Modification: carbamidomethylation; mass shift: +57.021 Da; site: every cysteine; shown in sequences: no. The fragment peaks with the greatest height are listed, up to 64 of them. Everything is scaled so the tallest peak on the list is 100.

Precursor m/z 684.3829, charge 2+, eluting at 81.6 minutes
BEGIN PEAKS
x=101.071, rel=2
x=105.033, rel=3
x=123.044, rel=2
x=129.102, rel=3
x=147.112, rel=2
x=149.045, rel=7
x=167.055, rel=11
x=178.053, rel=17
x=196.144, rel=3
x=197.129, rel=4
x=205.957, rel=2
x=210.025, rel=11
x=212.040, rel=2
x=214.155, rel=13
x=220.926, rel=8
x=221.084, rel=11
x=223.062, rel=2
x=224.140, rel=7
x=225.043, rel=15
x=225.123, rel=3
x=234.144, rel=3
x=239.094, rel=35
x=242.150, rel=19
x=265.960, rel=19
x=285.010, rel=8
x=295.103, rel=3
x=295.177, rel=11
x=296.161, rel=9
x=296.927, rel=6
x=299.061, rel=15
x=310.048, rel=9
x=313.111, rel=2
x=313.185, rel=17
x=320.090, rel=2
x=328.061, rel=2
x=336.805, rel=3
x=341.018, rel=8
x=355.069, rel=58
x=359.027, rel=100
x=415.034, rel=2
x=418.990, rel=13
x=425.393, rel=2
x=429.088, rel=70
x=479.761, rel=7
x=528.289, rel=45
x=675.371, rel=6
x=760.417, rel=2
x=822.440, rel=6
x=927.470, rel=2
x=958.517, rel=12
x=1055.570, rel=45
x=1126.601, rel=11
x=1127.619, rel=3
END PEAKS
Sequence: QLAPPTGVLQESK (prob. 99%)
Molecular formula: C60H102N16O20 | Error: +4.1 ppm | Bond coverage: 6 of 12 | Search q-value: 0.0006 | From protein: Pseudouridylate synthase RPUSD4, mitochondrial (Tc00.1047053511577.90, Q4DM27) | Species: Trypanosoma cruzi | Observed mass: 1366.751 Da | Stretches of unproven order: Q1-L2, P5-T6, G7-E11
Peak identities:
- 101.071: a1
- 129.102: y1-H2O
- 147.112: y1
- 214.155: a2
- 224.140: b2-H2O
- 225.123: b2-NH3
- 234.144: y2
- 242.150: b2
- 295.177: b3-H2O
- 296.161: b3-NH3
- 313.185: b3
- 479.761: y9(2+)
- 528.289: y10(2+)
- 675.371: parent-H2O(2+)
- 760.417: y7
- 958.517: y9
- 1055.570: y10
- 1126.601: y11

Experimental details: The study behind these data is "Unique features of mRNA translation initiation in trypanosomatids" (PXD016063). Species in the dataset: Leishmania tarentolae and Trypanosoma cruzi strain CL Brener. Proteolysis: trypsin. Instrument used: Q Exactive.